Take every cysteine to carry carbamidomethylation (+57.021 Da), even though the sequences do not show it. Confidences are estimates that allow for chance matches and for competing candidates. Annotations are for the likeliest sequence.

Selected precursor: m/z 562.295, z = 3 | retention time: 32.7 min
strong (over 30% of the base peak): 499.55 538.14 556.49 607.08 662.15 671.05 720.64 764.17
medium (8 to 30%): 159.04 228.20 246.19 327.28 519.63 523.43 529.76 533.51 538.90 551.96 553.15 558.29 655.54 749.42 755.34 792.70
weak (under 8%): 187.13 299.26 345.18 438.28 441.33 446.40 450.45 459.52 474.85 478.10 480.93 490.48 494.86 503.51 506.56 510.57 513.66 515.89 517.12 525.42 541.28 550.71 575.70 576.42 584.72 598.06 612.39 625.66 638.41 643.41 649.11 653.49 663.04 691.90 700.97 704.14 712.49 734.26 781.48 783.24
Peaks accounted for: y5 = 558.29; y6 = 655.54; y10(2+) = 499.55; y12(2+) = 607.08; y13(2+) = 671.05; y14(2+) = 720.64; y15(2+) = 764.17; y16(2+) = 792.70; b2 = 159.04; b3 = 246.19; b4 = 345.18; b3-18 = 228.20; b4-18 or y10-18(3+) = 327.28
Plausible peptides:
* TGSVQTNPSGTPVAGRR	0.99
Matched intensity: 48% | Backbone bonds with an ion: 8 of 16 | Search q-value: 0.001 | From protein: Regulating synaptic membrane exocytosis protein 2 isoform X41 (RIMS2, A0ABM5GCG5) | Position in protein: 1311-1327

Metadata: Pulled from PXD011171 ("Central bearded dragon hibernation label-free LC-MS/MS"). Sample origin: Pogona vitticeps. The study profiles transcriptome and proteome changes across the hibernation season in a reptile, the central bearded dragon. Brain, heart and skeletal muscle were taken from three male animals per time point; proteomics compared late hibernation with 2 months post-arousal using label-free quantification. Protein cleavage by trypsin. MS used: Orbitrap Fusion Lumos. MS2 resolution: low (0.5 m/z tolerance).